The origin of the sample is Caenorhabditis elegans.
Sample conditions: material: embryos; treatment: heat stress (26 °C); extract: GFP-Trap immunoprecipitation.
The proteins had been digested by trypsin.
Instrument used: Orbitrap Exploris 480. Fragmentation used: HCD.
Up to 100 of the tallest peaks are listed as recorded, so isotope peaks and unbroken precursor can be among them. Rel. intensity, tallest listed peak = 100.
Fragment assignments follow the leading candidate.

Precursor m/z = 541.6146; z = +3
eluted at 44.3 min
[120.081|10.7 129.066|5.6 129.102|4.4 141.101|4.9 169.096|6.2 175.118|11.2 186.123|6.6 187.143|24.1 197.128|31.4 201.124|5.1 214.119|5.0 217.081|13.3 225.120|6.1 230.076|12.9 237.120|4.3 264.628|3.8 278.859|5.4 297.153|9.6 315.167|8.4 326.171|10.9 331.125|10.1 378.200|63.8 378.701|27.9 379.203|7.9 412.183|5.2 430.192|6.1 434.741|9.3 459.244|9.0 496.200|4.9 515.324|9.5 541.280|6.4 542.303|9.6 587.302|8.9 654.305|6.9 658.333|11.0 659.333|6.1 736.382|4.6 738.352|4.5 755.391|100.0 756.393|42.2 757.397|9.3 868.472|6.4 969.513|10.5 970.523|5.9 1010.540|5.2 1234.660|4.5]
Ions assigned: 120.081 is F immonium, 141.101 is int. PA-CO, 169.096 is int. PA, 175.118 is y1, 186.123 is int. NV-CO, 197.128 is a2, 201.124 is int. VT, 214.119 is int. NV, 217.081 is int. TD, 225.120 is b2, 230.076 is int. DN, 297.153 is int. PAQ, 315.167 is int. NVT, 326.171 is b3, 331.125 is int. TDN, 378.200 is y6++, 378.701 is y6++ 13C, 379.203 is y6++ 13C2, 430.192 is int. TDNV, 434.741 is y7++, 459.244 is y3, 587.302 is y4, 654.305 is b6, 658.333 is y5, 659.333 is y5 13C, 755.391 is y6, 756.393 is y6 13C, 757.397 is y6 13C2, 868.472 is y7, 969.513 is y8, 970.523 is y8 13C
Call: (pyro)-QITDNVTIPAQFHR
Est. probability: 99%
PTMs: cyclisation to pyroglutamate on the N-terminus; Chemical formula: C72H111N21O22; Matched intensity: 83%; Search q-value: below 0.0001; From protein: K Homology domain-containing protein (vgln-1, Q17832); Measured neutral mass: 1621.822 Da; Residues whose order the peaks leave open: Q1-I2, D4-V6, F12-H13